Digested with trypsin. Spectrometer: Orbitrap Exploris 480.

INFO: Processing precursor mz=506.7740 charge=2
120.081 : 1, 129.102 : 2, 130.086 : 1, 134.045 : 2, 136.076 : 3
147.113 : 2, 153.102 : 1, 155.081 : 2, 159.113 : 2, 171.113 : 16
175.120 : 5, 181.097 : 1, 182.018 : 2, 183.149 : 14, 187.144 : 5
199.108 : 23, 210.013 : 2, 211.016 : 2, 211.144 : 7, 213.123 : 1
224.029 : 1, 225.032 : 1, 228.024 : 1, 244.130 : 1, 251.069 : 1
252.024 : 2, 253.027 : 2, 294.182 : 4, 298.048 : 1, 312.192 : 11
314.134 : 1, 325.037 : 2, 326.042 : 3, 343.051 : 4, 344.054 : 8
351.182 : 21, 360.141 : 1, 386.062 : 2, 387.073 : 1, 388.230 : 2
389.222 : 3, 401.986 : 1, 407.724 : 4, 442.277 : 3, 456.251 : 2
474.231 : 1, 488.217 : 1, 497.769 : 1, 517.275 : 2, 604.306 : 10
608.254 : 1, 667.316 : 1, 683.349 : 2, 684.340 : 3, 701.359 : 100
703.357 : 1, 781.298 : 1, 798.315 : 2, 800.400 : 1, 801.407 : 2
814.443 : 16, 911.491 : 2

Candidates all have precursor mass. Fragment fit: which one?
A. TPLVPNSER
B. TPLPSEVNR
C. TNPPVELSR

B

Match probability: 99%
Interpreted peaks:
ion	m/z
y(1) +R	175.120
y(3) +VN	388.230
y(4) +E	517.275
y(5) +S	604.306
y(6) +P	701.359
y(6) 2+	351.182
y(7) +L	814.443
y(7) 2+	407.724
y(8) +P	911.491
y(8) 2+	456.251
b(2) +TP	199.108
b(3) +L	312.192
y(6)-H2O	683.349
y(6)-NH3	684.340
b(2)-H2O	181.097
b(3)-H2O	294.182
a(2)	171.113
precursor-H2O 2+	497.769
int. PL-CO	183.149
int. PL	211.144
int. PSE	314.134